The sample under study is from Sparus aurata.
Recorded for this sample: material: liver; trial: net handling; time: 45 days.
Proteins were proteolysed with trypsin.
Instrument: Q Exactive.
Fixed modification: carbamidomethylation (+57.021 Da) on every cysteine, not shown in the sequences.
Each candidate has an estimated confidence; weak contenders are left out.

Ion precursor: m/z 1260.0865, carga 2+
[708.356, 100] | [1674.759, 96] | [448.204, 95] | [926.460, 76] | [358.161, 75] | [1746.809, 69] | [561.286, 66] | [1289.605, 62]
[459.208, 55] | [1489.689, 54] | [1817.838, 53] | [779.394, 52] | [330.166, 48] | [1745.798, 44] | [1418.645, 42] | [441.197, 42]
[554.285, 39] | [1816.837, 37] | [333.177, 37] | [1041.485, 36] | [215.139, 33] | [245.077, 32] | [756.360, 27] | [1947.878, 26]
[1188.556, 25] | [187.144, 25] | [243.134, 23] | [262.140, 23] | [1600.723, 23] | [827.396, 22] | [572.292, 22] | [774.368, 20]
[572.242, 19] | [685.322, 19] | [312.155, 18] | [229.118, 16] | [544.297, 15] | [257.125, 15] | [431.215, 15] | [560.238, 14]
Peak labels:
* 262.14 = y(2)
* 333.18 = y(3)
* 448.20 = y(4)
* 561.29 = y(5)
* 708.36 = y(6)
* 779.39 = y(7)
* 926.46 = y(8)
* 1041.49 = y(9)
* 1188.56 = y(10)
* 1289.61 = y(11)
* 1418.65 = y(12)
* 1489.69 = y(13)
* 1674.76 = y(15)
* 1745.80 = y(16)
* 1816.84 = y(17)
* 1947.88 = y(18)
* 215.14 = b(2)
* 330.17 = b(3)
* 459.21 = b(4)
* 572.29 = b(5)
* 774.37 = b(7)
* 1600.72 = y(14)-NH3
* 312.16 = b(3)-H2O
* 441.20 = b(4)-H2O
* 554.29 = b(5)-H2O
* 685.32 = b(6)-H2O
* 756.36 = b(7)-H2O
* 827.40 = b(8)-H2O
* 187.14 = a(2)
* 431.22 = a(4)
* 544.30 = a(5)
* 229.12 = int LD
* 243.13 = int EL
* 245.08 = int DE
* 257.13 = int AGQ
* 358.16 = int LDE
* 1746.81 = y(16) 13C
* 1817.84 = y(17) 13C
Match: TLDELMAAGQAETFDFAFIDADK [confident]
Modified residues: none
Calculated monoisotopic mass: 2518.1574 Da
Precursor mass error: +0.4 ppm
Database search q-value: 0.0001
Source protein: Catechol-O-methyltransferase domain containing 1 (COMTD1, A0A671WL19)
Protein positions: 161-183
Protein's organism: Sparus aurata
Measured neutral mass: 2518.158 Da